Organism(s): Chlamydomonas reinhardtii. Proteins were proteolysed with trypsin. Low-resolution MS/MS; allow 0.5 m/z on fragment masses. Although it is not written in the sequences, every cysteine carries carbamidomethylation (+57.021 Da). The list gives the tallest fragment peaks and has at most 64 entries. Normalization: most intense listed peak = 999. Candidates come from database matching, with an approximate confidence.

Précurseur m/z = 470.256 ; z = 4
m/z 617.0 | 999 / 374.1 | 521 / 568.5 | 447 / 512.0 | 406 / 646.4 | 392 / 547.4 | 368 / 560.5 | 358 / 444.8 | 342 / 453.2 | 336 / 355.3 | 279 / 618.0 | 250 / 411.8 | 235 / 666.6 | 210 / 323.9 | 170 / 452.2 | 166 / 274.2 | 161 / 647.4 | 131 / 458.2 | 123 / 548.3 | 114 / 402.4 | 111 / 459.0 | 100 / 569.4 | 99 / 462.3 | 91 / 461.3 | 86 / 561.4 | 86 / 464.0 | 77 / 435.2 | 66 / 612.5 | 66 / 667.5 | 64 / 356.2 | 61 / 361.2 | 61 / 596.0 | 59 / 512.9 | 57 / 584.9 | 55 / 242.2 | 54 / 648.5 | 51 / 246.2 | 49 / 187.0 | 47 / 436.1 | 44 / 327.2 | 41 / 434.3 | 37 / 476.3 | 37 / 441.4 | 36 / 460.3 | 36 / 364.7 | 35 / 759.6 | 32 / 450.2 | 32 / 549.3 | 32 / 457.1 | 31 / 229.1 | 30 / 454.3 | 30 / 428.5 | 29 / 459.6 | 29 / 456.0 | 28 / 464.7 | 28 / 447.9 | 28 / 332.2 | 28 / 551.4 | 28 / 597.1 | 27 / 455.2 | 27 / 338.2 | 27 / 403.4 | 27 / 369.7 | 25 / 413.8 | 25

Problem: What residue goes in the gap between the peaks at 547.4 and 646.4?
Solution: The gap comes to 99.0. The residue that fits is valine (V), residue mass 99.1.

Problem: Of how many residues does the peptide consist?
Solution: It has 18 residues.

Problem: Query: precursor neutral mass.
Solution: 1876.995 Da, calculated as (m/z − 1.00728) × 4.

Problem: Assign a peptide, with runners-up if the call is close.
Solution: {"TKGGLGGCKYPLVADLTK": "very high, 99%"}

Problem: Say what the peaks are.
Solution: y5²⁺ 274.2, y6²⁺ 323.9, y3 361.2, b11³⁺ 374.1, b12³⁺ 411.8, b13³⁺ 444.8, y4-H2O 458.2, y4 476.3, b10²⁺ 512.0, y5 547.4, y5 iso1 548.3, b11²⁺ 560.5, b12²⁺ 617.0, y6 646.4, y6 iso1 647.4, b13²⁺ 666.6